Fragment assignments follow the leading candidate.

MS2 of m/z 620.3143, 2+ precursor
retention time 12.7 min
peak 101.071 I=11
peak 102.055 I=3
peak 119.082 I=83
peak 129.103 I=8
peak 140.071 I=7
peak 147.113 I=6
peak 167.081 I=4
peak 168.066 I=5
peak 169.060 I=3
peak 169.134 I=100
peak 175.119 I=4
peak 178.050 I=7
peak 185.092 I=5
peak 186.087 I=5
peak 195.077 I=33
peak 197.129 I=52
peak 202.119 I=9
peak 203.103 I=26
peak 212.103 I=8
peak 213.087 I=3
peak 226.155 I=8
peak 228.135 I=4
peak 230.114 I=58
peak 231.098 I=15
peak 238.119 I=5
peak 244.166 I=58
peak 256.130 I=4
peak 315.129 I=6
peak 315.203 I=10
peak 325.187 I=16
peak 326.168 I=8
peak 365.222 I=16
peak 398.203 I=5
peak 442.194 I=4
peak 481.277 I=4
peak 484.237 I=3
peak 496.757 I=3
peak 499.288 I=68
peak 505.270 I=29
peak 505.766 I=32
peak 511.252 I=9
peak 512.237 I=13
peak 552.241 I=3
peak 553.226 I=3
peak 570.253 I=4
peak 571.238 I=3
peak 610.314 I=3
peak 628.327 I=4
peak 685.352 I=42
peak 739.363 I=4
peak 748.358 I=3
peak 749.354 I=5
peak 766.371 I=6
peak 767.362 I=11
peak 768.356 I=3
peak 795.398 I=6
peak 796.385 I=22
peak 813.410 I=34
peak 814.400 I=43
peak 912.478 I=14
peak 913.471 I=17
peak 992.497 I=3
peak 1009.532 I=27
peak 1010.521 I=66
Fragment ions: 101.071: imm(Q), 102.055: imm(E), 129.103: y1-H2O, 147.113: y1, 203.103: a2, 213.087: b2-H2O, 226.155: y2-H2O, 231.098: b2, 238.119: PSA-H2O internal, 244.166: y2, 256.130: PSA internal, 315.129: QGE internal, 315.203: y3, 325.187: PVQ internal, 326.168: Q[+0.9840]PV internal, 398.203: y8-H2O(2+), 481.277: y5-H2O, 496.757: y10-NH3(2+), 499.288: y5, 505.270: y10(2+), 511.252: PVQGE internal, 610.314: y6-H2O, 628.327: y6, 685.352: y7, 795.398: y8-H2O, 796.385: y8-NH3, 813.410: y8, 912.478: y9, 992.497: y10-NH3, 1009.532: y10
Candidates:
1. TQ[+0.9840]PVQGEPSAPK (65%)
2. TQPVQ[+0.9840]GEPSAPK (30%)
Positional isomers that this scan does not fully resolve.
Neutral mass: 1238.614 Da

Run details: This sample is of Homo sapiens origin. Experimental condition: run type: fraction series; material: post-mortem brain tissue; clinical group: dementia; fraction: ERLIC fraction 07. The enzyme used for digestion was trypsin. Which fragmentation method? HCD.